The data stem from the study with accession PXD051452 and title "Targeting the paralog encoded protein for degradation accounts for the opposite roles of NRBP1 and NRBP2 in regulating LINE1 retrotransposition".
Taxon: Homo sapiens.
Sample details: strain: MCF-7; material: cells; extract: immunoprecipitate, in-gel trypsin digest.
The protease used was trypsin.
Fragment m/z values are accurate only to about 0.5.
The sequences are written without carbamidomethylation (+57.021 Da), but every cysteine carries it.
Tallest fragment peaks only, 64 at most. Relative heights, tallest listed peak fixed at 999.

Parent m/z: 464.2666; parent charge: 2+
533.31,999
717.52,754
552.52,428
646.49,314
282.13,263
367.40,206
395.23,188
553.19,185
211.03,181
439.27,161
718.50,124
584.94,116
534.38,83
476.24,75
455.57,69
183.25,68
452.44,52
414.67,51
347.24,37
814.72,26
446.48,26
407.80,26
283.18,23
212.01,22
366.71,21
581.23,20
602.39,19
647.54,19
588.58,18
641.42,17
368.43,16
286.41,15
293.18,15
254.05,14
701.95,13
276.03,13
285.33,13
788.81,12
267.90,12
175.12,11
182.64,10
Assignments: y_3 = 347.24 | y_4 = 476.24 | y_5 = 533.31 | y_6 = 646.49 | y_7 = 717.52 | b_2 = 211.03 | b_3 = 282.13 | b_4 = 395.23 | b_5 = 452.44 | a_2 = 183.25 | a_4 = 367.40 | y_5 iso1 = 534.38 | y_6 iso1 = 647.54 | y_7 iso1 = 718.50
ID: (+26)-LAAIGEATR (80%)